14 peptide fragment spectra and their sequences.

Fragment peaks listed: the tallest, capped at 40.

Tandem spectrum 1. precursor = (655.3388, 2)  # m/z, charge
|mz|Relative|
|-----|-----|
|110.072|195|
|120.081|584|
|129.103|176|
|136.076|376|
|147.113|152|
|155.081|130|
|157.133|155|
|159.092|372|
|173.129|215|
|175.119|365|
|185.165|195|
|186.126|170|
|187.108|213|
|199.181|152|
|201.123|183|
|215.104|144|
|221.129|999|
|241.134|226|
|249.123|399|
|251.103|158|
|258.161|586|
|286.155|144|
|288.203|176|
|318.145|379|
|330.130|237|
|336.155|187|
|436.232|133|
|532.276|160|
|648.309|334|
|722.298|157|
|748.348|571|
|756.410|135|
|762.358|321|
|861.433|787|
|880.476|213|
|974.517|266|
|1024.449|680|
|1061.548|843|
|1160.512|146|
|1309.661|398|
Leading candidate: TFSILTDDEIR - highly likely
Molecular formula: C57H92N14O21
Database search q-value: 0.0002
Observed mass: 1308.663 Da
Order not shown by the fragments: T1-F2, T6-D7, D8-E9
Peak labels:
120.081	imm F
173.129	int(SI-CO)
175.119	y1
201.123	int(SI)
221.129	a2
249.123	b2
288.203	y2
318.145	b3-H2O
336.155	b3
532.276	y4
748.348	y6
861.433	y7
974.517	y8
1061.548	y9
1309.661	parent

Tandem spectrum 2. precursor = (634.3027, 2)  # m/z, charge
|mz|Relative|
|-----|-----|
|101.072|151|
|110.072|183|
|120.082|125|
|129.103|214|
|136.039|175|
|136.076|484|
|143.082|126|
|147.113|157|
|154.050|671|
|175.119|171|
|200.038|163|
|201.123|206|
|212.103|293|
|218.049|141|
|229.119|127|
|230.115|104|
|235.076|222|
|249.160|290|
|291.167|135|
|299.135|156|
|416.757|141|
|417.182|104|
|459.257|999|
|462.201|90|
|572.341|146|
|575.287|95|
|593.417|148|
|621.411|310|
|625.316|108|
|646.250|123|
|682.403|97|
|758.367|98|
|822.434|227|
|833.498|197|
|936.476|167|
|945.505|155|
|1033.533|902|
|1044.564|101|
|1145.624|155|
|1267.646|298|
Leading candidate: SM[Oxidation]PNSYLPASGK - almost certain
Molecular formula: C54H86N14O19S
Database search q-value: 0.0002
Observed mass: 1266.591 Da
Order not shown by the fragments: S1-M2, S5-Y6, P8-A9, S10-G11
Peak labels:
129.103	y1-H2O
136.076	imm Y
147.113	y1
235.076	b2
291.167	y3
299.135	int(PNS)
459.257	y5
462.201	int(PNSY)
572.341	y6
575.287	int(PNSYL)
822.434	y8
936.476	y9
1033.533	y10

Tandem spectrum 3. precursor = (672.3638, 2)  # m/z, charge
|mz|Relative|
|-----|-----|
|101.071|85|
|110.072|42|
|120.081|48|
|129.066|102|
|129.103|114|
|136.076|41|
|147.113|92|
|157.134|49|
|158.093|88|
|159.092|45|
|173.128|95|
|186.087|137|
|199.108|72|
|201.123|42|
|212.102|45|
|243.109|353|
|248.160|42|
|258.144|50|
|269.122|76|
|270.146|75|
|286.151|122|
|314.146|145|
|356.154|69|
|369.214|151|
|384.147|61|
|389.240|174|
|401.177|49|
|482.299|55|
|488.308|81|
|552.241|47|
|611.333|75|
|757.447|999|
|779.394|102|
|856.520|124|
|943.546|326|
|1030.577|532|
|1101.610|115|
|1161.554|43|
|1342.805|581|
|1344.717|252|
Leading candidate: GANASSVPTAVLEK - almost certain
Molecular formula: C57H98N16O21
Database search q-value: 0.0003
Observed mass: 1342.713 Da
Order not shown by the fragments: G1-A2, P8-A10, L12-E13
Peak labels:
101.071	a2
129.066	b2
129.103	y1-H2O
147.113	y1
158.093	int(AN-CO)
186.087	int(AN)
199.108	int(PT)
243.109	b3
258.144	y2-H2O
270.146	int(PTA)
286.151	a4
314.146	b4
369.214	int(VPTA)
384.147	b5-NH3
389.240	y3
401.177	b5
482.299	int(PTAVL)
488.308	y4
757.447	y7
856.520	y8
943.546	y9
1030.577	y10
1101.610	y11

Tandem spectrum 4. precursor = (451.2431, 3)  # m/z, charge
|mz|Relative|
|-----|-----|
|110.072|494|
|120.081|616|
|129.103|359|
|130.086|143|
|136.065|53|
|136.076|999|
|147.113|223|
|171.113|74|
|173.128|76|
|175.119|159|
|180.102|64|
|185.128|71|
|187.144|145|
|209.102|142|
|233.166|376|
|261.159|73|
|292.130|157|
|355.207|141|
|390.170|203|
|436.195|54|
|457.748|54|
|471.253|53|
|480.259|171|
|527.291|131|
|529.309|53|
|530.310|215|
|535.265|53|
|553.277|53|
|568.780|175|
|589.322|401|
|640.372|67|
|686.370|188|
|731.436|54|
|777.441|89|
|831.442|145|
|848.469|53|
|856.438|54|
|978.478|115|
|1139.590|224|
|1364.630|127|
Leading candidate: IFLM[Oxidation]ELPHHAK - almost certain
Molecular formula: C63H98N16O15S
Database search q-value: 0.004
Observed mass: 1350.707 Da
Order not shown by the fragments: I1-F2, E5-L6, P7-H8, H9-A10
Peak labels:
110.072	imm H
120.081	imm F
129.103	y1-H2O
130.086	y1-NH3
147.113	y1
233.166	a2
261.159	b2
355.207	y3
390.170	int(LM[Oxidation]E)
589.322	y5
831.442	y7
978.478	y8

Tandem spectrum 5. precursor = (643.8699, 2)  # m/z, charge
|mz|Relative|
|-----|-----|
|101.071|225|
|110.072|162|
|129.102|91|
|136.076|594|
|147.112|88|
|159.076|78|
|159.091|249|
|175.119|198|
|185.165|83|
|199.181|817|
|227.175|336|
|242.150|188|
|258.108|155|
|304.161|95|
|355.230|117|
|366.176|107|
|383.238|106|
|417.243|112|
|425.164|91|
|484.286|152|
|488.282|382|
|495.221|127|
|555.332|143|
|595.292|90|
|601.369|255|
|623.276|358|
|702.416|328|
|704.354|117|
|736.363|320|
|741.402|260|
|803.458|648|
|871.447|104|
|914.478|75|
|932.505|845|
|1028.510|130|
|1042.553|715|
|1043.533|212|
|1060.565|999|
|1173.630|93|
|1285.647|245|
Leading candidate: ILQETTIALER - almost certain
Molecular formula: C56H99N15O19
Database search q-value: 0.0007
Observed mass: 1285.725 Da
Order not shown by the fragments: none
Peak labels:
101.071	imm Q
175.119	y1
199.181	a2
227.175	b2
242.150	int(LQ)
258.108	int(QE)
304.161	y2
355.230	b3
417.243	y3
488.282	y4
601.369	y5
702.416	y6
803.458	y7
932.505	y8
1042.553	y9-H2O
1043.533	y9-NH3
1060.565	y9

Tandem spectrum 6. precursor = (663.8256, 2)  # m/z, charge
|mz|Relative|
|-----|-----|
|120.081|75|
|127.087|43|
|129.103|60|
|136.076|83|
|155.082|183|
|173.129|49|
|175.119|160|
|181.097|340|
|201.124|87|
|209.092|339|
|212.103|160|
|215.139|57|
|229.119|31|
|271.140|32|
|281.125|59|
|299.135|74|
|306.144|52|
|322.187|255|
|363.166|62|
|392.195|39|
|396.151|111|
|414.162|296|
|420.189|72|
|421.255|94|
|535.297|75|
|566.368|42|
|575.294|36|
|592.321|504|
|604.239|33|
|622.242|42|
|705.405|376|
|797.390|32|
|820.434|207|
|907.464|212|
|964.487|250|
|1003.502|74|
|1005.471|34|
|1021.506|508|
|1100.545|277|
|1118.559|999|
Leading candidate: [Gln->pyro-Glu]-QPPGGSDLGNVFR - almost certain
Molecular formula: C58H87N17O19
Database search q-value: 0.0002
Observed mass: 1325.637 Da
Order not shown by the fragments: Q1-P2
Peak labels:
120.081	imm F
127.087	int(PG-CO)
155.082	int(PG)
175.119	y1
181.097	a2
201.124	int(DL-CO)
209.092	b2
212.103	int(PGG)
229.119	int(DL)
271.140	int(GNV)
299.135	int(PGGS)
306.144	b3
322.187	y2
363.166	b4
392.195	a5
414.162	int(PGGSD)
420.189	b5
421.255	y3
535.297	y4
575.294	y5-NH3
592.321	y5
604.239	b7-H2O
622.242	b7
705.405	y6
820.434	y7
907.464	y8
964.487	y9
1003.502	y10-H2O
1005.471	b11
1021.506	y10
1100.545	y11-H2O
1118.559	y11

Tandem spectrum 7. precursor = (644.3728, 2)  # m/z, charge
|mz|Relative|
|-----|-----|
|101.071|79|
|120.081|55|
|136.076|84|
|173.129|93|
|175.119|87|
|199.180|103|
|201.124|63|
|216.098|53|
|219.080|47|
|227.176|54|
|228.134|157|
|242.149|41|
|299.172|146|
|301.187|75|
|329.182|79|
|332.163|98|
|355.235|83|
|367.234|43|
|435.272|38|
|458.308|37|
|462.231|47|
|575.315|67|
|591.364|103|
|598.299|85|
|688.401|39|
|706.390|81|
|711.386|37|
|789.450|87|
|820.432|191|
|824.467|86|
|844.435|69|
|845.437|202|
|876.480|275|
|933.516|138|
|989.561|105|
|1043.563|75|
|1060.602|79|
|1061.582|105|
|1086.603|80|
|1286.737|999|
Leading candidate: LNALSTLLSEAR - highly likely
Molecular formula: C55H98N16O19
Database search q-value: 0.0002
Observed mass: 1286.731 Da
Order not shown by the fragments: L1-N2, S9-A11
Peak labels:
175.119	y1
228.134	b2
299.172	b3
462.231	y4
575.315	y5
688.401	y6
789.450	y7
876.480	y8
989.561	y9
1060.602	y10

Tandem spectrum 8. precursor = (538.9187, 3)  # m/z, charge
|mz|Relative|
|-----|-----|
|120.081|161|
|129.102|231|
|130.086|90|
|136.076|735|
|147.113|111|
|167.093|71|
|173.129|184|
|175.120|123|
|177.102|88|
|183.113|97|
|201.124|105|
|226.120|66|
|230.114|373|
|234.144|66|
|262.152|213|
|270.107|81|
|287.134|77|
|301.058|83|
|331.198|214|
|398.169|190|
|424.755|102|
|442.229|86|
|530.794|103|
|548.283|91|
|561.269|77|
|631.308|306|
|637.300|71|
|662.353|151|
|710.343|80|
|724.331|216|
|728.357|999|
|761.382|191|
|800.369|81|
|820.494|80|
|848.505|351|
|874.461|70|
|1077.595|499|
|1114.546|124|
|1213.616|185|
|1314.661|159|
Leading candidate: DKYPYGYPGDQPSK - highly likely
Molecular formula: C74H103N17O24
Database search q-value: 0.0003
Observed mass: 1613.734 Da
Order not shown by the fragments: D1-G6, G9-Q11
Peak labels:
129.102	y1-H2O
130.086	y1-NH3
136.076	imm Y
147.113	y1
226.120	b2-H2O
234.144	y2
270.107	int(PGD)
331.198	y3
398.169	int(PGDQ)
442.229	y4-NH3
631.308	y6
710.343	y7-H2O
724.331	b6
728.357	y7

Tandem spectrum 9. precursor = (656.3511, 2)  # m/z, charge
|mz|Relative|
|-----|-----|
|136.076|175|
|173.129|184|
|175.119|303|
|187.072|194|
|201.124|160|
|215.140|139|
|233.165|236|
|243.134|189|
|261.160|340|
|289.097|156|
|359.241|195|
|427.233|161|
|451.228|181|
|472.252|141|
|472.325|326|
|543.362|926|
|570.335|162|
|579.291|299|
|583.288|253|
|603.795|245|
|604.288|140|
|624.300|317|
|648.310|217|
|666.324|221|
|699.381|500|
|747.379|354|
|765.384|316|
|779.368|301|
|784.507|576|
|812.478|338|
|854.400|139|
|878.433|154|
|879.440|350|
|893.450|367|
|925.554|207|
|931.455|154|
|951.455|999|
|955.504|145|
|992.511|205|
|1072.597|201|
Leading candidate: EAGELIEAGLGPR - highly likely
Molecular formula: C56H94N16O20
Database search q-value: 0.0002
Observed mass: 1310.688 Da
Order not shown by the fragments: E1-E4, A8-P12
Peak labels:
175.119	y1
570.335	y6
699.381	y7
812.478	y8
925.554	y9

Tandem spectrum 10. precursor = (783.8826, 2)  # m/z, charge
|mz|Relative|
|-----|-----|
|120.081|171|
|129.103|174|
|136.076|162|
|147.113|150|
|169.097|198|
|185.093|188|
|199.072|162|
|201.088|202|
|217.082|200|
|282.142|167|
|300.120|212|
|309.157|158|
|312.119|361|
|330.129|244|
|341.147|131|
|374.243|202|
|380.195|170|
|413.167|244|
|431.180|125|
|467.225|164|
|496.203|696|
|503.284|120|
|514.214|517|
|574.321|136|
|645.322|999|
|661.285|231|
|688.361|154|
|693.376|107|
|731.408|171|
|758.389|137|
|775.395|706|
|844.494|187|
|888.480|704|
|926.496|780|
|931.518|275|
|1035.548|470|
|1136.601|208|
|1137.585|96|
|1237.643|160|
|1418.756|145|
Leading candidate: [Acetyl]-ASETTFLSNAENLK - almost certain
Molecular formula: C67H107N17O26
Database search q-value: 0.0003
Observed mass: 1565.751 Da
Order not shown by the fragments: A1-S2, N12-L13
Peak labels:
120.081	imm F
129.103	y1-H2O
147.113	y1
199.072	int(SE-H2O)
201.088	b2
217.082	int(SE)
312.119	b3-H2O
330.129	b3
374.243	y3
413.167	b4-H2O
431.180	b4
503.284	y4
514.214	b5-H2O
574.321	y5
661.285	b6-H2O
688.361	y6
775.395	y7
888.480	y8
1035.548	y9
1136.601	y10
1237.643	y11

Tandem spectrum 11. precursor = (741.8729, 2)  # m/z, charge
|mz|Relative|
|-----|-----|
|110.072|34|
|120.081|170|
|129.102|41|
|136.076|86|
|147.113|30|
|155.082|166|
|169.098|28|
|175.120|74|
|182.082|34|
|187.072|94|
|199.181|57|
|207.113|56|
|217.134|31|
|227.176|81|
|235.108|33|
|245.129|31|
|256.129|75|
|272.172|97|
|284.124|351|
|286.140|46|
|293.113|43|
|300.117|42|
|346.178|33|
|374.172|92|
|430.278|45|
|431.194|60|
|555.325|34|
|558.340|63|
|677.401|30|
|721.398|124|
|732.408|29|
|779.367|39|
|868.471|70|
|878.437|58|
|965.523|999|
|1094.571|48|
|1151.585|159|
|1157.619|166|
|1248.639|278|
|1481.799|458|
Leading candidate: FSPGEPFYQAIAR - almost certain
Molecular formula: C70H99N17O19
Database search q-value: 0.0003
Observed mass: 1481.731 Da
Order not shown by the fragments: F1-S2, A10-A12
Peak labels:
120.081	imm F
136.076	imm Y
155.082	int(PG)
175.120	y1
187.072	int(GE)
207.113	a2
217.134	int(PF-CO)
235.108	b2
245.129	int(PF)
284.124	int(PGE)
374.172	int(EPF)
430.278	y4
431.194	int(GEPF)
558.340	y5
721.398	y6
868.471	y7
965.523	y8
1094.571	y9
1151.585	y10
1248.639	y11

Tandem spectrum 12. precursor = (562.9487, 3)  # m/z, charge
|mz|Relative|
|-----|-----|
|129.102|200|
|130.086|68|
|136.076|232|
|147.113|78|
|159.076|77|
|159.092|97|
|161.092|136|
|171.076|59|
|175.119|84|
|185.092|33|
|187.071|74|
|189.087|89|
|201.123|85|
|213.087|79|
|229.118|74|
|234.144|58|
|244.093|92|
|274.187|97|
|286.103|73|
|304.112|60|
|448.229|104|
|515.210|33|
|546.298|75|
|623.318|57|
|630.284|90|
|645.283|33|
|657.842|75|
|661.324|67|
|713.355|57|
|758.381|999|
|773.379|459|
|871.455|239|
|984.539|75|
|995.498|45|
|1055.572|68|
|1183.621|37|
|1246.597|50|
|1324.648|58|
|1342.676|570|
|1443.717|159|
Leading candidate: TSDAEGAALLPDENRK - almost certain
Molecular formula: C69H115N21O28
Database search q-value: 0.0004
Observed mass: 1685.824 Da
Order not shown by the fragments: T1-S2, A4-E5, G6-A7, E13-R15
Peak labels:
129.102	y1-H2O
130.086	y1-NH3
147.113	y1
159.076	int(DA-CO)
161.092	a2
171.076	b2-H2O
185.092	int(PD-CO)
187.071	int(DA)
189.087	b2
213.087	int(PD)
244.093	int(EN)
286.103	b3-H2O
304.112	b3
546.298	y4
661.324	y5
758.381	y6
871.455	y7
984.539	y8
1055.572	y9
1183.621	y11

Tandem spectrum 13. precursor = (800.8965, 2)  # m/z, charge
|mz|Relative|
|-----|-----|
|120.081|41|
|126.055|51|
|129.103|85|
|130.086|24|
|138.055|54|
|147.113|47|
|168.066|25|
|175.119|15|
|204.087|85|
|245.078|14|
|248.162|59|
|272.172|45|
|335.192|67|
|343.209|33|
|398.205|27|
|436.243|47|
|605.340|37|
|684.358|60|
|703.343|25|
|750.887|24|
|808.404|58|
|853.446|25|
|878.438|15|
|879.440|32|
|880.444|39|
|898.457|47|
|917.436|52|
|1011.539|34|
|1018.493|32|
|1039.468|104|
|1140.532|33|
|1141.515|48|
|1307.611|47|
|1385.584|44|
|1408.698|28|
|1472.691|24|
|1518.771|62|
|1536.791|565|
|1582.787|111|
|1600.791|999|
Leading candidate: KGEM[Oxidation]QLVDTFTSTK - almost certain
Molecular formula: C68H113N17O25S
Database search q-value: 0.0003
Observed mass: 1599.778 Da
Order not shown by the fragments: G2-Q5, V7-D8
Peak labels:
120.081	imm F
129.103	y1-H2O
130.086	y1-NH3
147.113	y1
248.162	y2
335.192	y3
398.205	b4-CH4SO
436.243	y4
684.358	y6
703.343	b6
853.446	b8-CH4SO
880.444	y8-H2O
898.457	y8
917.436	b8
1011.539	y9
1018.493	b9
1408.698	y13-CH4SO
1472.691	y13
1600.791	parent

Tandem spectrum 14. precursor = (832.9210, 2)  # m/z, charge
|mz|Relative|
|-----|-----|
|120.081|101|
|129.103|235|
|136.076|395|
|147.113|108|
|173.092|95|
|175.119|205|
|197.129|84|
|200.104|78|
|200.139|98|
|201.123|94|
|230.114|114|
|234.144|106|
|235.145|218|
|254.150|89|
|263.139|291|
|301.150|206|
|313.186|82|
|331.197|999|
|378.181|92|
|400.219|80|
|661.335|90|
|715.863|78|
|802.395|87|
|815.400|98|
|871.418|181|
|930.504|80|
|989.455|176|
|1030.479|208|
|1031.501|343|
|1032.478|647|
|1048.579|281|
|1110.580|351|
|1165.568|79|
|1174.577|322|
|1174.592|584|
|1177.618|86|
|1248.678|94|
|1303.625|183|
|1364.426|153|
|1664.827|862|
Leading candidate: YVVEPM[Oxidation]VNQLTEAR - highly likely
Molecular formula: C72H117N19O24S
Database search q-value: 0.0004
Observed mass: 1663.827 Da
Order not shown by the fragments: Y1-V2, P5-M6, V7-A13
Peak labels:
136.076	imm Y
175.119	y1
235.145	a2
263.139	b2
930.504	y8
1174.592	y10
1303.625	y11
1664.827	parent

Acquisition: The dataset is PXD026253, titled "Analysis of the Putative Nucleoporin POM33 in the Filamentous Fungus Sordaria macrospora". The biological material was derived from Sordaria macrospora. Mycelium grown 3 d in liquid BMM; anti-TagRFP-T immunoprecipitation on Protein G Dynabeads; SDS-PAGE, lanes cut into 4 pieces, tryptic in-gel digestion, C18 StageTips; nanoLC C18 94 min gradient, Q Exactive HF, top10 HCD DDA; MaxQuant LFQ. Proteins were cut into peptides with trypsin. MS instrument: Q Exactive HF. Fragment m/z values are singly charged equivalents where a charge could be assigned, and as recorded otherwise.